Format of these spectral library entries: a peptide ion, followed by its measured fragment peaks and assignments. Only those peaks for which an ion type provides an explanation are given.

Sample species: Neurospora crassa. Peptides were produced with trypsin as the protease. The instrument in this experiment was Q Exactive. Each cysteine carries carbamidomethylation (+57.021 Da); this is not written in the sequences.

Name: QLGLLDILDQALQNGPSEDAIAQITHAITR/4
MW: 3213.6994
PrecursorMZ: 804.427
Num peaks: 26
101.0710 59 a1
102.0560 18 imm E
110.0720 45 imm H
175.1190 44 y1
242.1500 22 b2
276.1650 19 y2
299.1730 13 b3
342.2010 21 int(LLD)
357.1750 12 int(LDQ)
429.1600 14 int(PSED)
460.2850 20 y4
597.3440 19 y5
622.3520 19 b6-H2O
698.3900 58 y6
735.4410 12 b7-H2O
753.4390 40 b7
811.4650 20 y7
811.9300 14 y15^2
897.4530 14 y17^2
939.5320 20 y8
952.9710 40 y18-NH3^2
981.5600 14 b9
1010.5790 100 y9
1123.6639 33 y10
1163.6429 12 b11-NH3
1309.7061 14 y12
Confidence: fairly high, 90%

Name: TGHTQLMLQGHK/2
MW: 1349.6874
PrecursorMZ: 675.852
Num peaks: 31
101.0720 3 imm Q
110.0720 100 imm H
129.1030 30 y1-H2O
130.0870 10 y1-NH3
141.0660 3 b2-H2O
147.1130 19 y1
158.0930 12 int(QG-CO)
167.0930 8 int(GH-CO)
186.0880 4 int(QG)
195.0880 26 int(GH)
230.1140 2 int(TQ)
239.1140 7 int(HT)
266.1620 4 y2-H2O
278.1240 9 b3-H2O
284.1720 8 y2
296.1360 21 b3
341.1930 9 y3
397.1850 3 b4
452.2210 3 y4-NH3
469.2500 3 y4
582.3340 4 y5
587.8100 10 y10-H2O^2
596.8180 3 y10^2
620.3130 2 b6-H2O
666.8450 4 precursor-H2O^2
713.3730 9 y6
769.3550 3 b7
826.4570 7 y7
882.4450 2 b8
954.5090 8 y8
1055.5580 11 y9
Confidence: high, 99%

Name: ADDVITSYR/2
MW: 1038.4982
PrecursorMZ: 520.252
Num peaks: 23
112.0870 4 imm R-NH3
136.0760 23 imm Y
158.0930 12 y1-NH3
159.0770 22 a2
175.1190 47 y1
185.1650 14 int(VI-CO)
187.0720 38 b2
213.1590 4 int(VI)
215.1390 4 int(IT)
231.0620 4 int(DD)
284.0880 8 b3-H2O
302.0990 84 b3
321.1560 12 y2-NH3
330.1290 3 int(DDV)
338.1830 4 y2
408.1870 4 y3-NH3
425.2150 15 y3
509.2370 4 y4-NH3
526.2630 72 y4
621.3400 7 y5-H2O
639.3470 100 y5
738.4160 18 y6
853.4430 29 y7
Confidence: fairly high, 90%